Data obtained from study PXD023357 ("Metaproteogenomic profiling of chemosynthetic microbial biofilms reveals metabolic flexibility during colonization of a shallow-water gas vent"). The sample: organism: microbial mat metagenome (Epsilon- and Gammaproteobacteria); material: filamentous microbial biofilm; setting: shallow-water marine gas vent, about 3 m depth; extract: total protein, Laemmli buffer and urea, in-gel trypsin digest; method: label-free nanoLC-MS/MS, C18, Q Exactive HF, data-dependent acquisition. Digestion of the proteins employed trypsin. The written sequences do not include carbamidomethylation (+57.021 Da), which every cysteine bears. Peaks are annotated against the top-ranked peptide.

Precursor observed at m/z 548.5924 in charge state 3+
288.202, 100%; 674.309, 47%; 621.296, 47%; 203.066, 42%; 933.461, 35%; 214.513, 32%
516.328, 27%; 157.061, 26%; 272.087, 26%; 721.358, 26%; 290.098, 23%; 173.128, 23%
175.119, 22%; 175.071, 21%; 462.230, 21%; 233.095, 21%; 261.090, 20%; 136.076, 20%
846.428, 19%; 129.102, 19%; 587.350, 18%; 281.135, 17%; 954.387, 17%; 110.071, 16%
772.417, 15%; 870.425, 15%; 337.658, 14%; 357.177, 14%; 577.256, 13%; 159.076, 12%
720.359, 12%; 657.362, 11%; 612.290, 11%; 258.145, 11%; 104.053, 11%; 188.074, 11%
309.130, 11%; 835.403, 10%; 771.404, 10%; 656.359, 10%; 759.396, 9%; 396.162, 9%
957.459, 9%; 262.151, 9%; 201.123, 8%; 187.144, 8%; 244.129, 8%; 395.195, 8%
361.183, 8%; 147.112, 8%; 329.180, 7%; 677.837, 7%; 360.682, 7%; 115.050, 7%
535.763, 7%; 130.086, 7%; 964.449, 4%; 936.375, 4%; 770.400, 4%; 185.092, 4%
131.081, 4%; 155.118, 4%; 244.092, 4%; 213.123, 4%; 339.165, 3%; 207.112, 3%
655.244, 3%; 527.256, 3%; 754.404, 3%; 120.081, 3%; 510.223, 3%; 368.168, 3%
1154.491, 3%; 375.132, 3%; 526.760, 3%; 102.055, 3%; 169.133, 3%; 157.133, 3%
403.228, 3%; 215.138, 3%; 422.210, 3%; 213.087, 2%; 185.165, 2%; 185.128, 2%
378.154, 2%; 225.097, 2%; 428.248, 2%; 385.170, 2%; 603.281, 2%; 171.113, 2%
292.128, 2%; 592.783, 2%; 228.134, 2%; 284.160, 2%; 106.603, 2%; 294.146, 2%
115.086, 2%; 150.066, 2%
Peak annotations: y1 (175.119); y2 (288.202); y3 (403.228); y5 (587.350); y7 (759.396); y8 (846.428); y9 (933.461); y10++ (535.763); y12++ (592.783); y13++ (621.296); y14++ (677.837); y15++ (721.358); b2 (203.066); b3 (290.098); y10-H2O++ (526.760); y13-H2O++ (612.290); b3-H2O (272.087); b4-H2O (385.170); a2 (175.071); IGG internal (228.134); GDA internal (244.092); SIG internal (258.145); GGGH internal (309.130); GDAL internal (357.177); immonium H (110.071)
Candidates, best first:
1) SDSIGGGHSSGDALDIR | high, 99%
Formula: C65H106N22O28
Theoretical neutral mass: 1642.7547 Da
Matched intensity: 43%